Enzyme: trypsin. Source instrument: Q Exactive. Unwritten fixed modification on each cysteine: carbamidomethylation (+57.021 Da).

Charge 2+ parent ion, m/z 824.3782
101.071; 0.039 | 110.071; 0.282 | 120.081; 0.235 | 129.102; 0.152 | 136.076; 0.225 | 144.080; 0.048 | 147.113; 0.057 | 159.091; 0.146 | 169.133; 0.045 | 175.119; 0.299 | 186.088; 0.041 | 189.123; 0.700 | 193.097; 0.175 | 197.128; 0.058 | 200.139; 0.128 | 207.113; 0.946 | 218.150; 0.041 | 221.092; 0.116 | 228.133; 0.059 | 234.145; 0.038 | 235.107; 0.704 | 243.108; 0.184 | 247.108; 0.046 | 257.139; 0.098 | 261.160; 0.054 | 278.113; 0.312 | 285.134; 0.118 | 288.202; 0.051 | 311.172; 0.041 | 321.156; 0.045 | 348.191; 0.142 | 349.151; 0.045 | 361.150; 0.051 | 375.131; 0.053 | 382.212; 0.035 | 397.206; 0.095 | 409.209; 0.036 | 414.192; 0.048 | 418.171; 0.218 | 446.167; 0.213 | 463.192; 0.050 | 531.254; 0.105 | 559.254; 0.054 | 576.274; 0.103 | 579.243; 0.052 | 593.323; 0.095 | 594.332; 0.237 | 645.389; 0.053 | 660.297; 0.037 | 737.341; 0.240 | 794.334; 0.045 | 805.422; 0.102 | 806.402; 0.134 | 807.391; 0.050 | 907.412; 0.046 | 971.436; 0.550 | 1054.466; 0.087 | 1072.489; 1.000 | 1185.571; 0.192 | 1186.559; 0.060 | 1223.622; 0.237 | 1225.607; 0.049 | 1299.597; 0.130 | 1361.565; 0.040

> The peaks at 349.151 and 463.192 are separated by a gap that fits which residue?
A difference of 114.041 is observed; it matches asparagine (N), residue mass 114.043.

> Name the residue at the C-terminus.
Arginine, symbol R.

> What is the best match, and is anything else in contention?
GYGANITFSGSTSTER
Match confidence: 90%

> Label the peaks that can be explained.
1072.49 (y10); 971.44 (y9); 278.11 (b3); 175.12 (y1); 737.34 (y7); 120.08 (F immonium); 136.08 (Y immonium); 446.17 (b5-NH3); 1185.57 (y11); 243.11 (internal GAN); 193.10 (a2); 221.09 (b2); 576.27 (b6); 559.25 (b6-NH3); 463.19 (b5); 349.15 (b4); 321.16 (a4); 660.30 (b7-NH3)

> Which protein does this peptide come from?
Threonine dehydratase catabolic (NCU03607, Q1K7R8), residues 148 to 163.

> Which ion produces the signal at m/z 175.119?
m/z 175.119 represents y1, namely the last residue (R), charge 1+.

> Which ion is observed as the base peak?
The peak at m/z 1072.489 is assigned to y10, which represents the last 10 residues (TFSGSTSTER), charge 1+.